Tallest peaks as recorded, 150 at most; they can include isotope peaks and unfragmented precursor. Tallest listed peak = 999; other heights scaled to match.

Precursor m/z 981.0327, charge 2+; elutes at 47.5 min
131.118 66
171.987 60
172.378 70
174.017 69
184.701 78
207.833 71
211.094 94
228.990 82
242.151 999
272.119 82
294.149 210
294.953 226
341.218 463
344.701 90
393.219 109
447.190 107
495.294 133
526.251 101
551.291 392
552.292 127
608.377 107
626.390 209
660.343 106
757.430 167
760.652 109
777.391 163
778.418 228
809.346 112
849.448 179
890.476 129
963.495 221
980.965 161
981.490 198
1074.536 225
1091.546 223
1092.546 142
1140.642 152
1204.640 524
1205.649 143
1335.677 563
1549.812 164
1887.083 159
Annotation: 242.151 -> b2; 294.149 -> y2; 341.218 -> b3; 393.219 -> y3; 495.294 -> b5-H2O; 551.291 -> y5; 552.292 -> y5 iso1; 608.377 -> b6-H2O; 626.390 -> b6; 757.430 -> b7; 778.418 -> y8; 849.448 -> y9; 963.495 -> y10; 1074.536 -> y11-NH3; 1091.546 -> y11; 1092.546 -> y11 iso1; 1140.642 -> y12-CH4SO; 1204.640 -> y12; 1205.649 -> y12 iso1; 1335.677 -> y13; 1549.812 -> y15
Peptide matches:
#1 IQVATLMIQNAGAVSAVM[Oxidation]K (confidence 0.99)
Mods: oxidation on M18
Theoretical neutral mass: 1960.0486 Da
Bond coverage: 12 of 18
Protein's organism: Homo sapiens
Residues the ladder does not order: I1-Q2, T5-L6, G12-V14, S15-A16, M18-K19

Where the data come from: This one is from Homo sapiens. The digesting enzyme was trypsin. The experiment used HCD for fragmentation.